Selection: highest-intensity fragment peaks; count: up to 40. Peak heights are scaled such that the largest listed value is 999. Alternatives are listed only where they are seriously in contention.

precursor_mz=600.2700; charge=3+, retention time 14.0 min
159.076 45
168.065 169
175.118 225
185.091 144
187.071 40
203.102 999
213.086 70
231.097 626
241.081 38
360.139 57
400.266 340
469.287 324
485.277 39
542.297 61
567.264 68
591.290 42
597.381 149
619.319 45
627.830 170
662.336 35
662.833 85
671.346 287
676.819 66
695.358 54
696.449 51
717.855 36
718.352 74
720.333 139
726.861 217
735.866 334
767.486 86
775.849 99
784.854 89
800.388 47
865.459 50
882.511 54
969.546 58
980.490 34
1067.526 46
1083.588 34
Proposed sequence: TEESGNNSDAVKS[+79.9663]PKR
Conf.: very high
PTMs: phosphorylation on S13
Elemental formula: C68H116N23O32P
Mass error: -0.7 ppm
Explained intensity: 85%
From protein: Anion exchange protein (Q8I8G6)
Position in protein: 1146-1161
Neutral mass: 1797.788 Da
Peak assignments:
m/z 159.076: int(DA-CO)
m/z 175.118: y1
m/z 187.071: int(DA)
m/z 203.102: a2
m/z 213.086: b2-H2O
m/z 231.097: b2
m/z 360.139: b3
m/z 400.266: y3
m/z 469.287: y4-H3PO4
m/z 485.277: y9-H3PO4 2+
m/z 542.297: y10-H3PO4 2+
m/z 567.264: y4
m/z 591.290: y10 2+
m/z 597.381: y5-H3PO4
m/z 627.830: y12-H3PO4 2+
m/z 671.346: y13-H3PO4 2+
m/z 676.819: y12 2+
m/z 695.358: y5
m/z 696.449: y6-H3PO4
m/z 720.333: y13 2+
m/z 735.866: y14-H3PO4 2+
m/z 767.486: y7-H3PO4
m/z 775.849: y14-H2O 2+
m/z 784.854: y14 2+
m/z 800.388: y15-H3PO4 2+
m/z 865.459: y7
m/z 882.511: y8-H3PO4
m/z 969.546: y9-H3PO4
m/z 980.490: y8
m/z 1067.526: y9
m/z 1083.588: y10-H3PO4

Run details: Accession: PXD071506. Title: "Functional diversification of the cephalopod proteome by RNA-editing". The study covers Homo sapiens and Doryteuthis pealeii. Digestion protease: trypsin. MS/MS on Orbitrap Exploris 480, fragmentation by HCD.